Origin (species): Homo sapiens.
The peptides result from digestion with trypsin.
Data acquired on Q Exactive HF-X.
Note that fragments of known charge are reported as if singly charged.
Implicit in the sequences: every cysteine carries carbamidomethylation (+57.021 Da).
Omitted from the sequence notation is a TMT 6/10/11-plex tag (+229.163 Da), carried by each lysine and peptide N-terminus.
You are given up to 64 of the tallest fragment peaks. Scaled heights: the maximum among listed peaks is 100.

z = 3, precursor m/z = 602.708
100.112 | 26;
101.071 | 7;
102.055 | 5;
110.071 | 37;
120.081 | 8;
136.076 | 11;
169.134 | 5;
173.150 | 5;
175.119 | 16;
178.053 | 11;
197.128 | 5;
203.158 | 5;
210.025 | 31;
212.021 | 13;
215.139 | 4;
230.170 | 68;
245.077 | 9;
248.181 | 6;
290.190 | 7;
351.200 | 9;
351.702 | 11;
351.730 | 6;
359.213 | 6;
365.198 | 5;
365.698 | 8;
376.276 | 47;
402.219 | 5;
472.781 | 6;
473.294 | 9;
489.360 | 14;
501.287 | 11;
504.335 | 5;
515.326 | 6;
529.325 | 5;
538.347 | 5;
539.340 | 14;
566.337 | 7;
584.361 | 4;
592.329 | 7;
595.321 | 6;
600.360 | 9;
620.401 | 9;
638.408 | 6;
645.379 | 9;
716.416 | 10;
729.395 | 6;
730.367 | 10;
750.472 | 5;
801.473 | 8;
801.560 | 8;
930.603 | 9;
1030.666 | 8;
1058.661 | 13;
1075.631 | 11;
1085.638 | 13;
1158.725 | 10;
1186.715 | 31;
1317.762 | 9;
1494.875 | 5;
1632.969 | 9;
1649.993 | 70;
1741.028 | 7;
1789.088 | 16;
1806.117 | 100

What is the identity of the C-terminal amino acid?
K, that is, lysine.

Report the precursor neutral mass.
M = (m/z − 1.00728) × 3 = 1805.102 Da.

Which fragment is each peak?
376.276	y1 +K
489.360	y2 +I
620.401	y3 +M
359.213	b1 +E
930.603	b4 +KLT
1058.661	b5 +Q
1186.715	b6 +Q
1317.762	b7 +M
801.560	a3
1030.666	a5
1158.725	a6
1806.117	precursor
101.071	Imm-Q
102.055	Imm-E
230.170	whole tag

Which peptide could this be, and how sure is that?
EKLTQQMIK 0.99

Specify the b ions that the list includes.
b1, b4, b5, b6 and b7.

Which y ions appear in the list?
y1, y2 and y3.

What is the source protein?
Rho-associated protein kinase 2 (ROCK2, O75116), residues 1075 to 1083.